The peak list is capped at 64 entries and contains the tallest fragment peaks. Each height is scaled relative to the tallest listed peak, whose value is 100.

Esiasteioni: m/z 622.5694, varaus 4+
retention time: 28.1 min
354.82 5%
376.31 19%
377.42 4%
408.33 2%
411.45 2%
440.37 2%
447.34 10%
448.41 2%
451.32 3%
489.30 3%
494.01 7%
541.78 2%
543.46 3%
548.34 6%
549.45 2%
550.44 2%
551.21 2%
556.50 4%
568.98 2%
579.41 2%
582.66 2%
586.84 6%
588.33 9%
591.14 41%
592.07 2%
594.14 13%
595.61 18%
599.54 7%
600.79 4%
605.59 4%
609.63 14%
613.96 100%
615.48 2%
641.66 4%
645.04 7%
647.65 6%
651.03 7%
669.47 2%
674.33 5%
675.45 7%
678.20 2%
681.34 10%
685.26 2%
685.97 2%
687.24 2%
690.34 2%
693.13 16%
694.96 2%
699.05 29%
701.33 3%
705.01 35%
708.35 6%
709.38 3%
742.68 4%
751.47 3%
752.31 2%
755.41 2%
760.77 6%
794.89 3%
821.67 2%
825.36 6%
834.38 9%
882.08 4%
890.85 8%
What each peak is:
m/z 376.31: y1+
m/z 447.34: y2+
m/z 548.34: y3+
m/z 708.35: y4+
m/z 674.33: b5+
m/z 834.38: b14++
m/z 613.96: b11-H2O++
m/z 377.42: y1+ isotope
m/z 448.41: y2+ isotope
m/z 549.45: y3+ isotope
m/z 709.38: y4+ isotope
Best candidate: [TMT6plex]-MANAGPNTNGSQFFIC[Carbamidomethyl]TAK[TMT6plex]
Match confidence: 90%
Runners-up: none
Mods: a TMT 6/10/11-plex tag on the N-terminus, carbamidomethylation on C16 and a TMT 6/10/11-plex tag on K19; Calculated mass: 2486.2452 Da; Error: +1.3 ppm; Specificity: one end was not made by the enzyme

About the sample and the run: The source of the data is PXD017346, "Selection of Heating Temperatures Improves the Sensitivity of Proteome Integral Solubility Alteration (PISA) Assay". The sample analysed here came from Homo sapiens. Sample details: material: cell line lysate. Protease used: trypsin. The instrument in this experiment was Orbitrap Fusion; ions were fragmented by CID. Fragment masses are of low resolution, good to about 0.5 m/z.